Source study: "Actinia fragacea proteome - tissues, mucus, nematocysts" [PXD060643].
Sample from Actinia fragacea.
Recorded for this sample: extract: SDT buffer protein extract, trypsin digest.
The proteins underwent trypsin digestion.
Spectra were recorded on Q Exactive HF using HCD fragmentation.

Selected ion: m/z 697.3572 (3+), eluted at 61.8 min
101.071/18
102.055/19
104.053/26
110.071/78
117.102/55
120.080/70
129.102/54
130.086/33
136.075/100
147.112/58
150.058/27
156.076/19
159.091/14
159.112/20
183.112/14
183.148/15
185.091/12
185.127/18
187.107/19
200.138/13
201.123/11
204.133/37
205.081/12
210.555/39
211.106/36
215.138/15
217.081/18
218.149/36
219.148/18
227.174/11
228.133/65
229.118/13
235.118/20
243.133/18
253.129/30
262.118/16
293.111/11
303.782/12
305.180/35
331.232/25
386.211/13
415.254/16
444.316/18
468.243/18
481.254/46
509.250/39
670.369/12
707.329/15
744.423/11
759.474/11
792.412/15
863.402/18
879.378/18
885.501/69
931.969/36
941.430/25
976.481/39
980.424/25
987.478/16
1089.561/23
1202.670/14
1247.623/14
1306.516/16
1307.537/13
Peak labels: y1 +K 147.112; y2 +A 218.149; y3 +L 331.232; y4 +L 444.316; y7 +AMI 759.474; y11 1202.670; y12(2+) +H 670.369; y17(2+) 931.969; b2 +VQ 228.133; y1-H2O 129.102; y1-NH3 130.086; y2-NH3 201.123; y18-NH3(2+) 987.478; b2-NH3 211.106; a2 200.138; immonium Q 101.071; immonium M 104.053; immonium H 110.071; immonium Y 136.075
Suggested sequence: VQSTDYGHDLNTAMILLAK
Chance of being right: 0.90
Calculated mass: 2089.0514 Da; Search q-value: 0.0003; From protein: Spectrin beta chain (LOC116290061, A0A6P8HCV3); Protein positions: 699-717; Precursor neutral mass: 2089.050 Da; Peptide ends: one end was not made by the enzyme; Residues whose order the peaks leave open: V1-Q2, S3-G7, D9-T12, A13-I15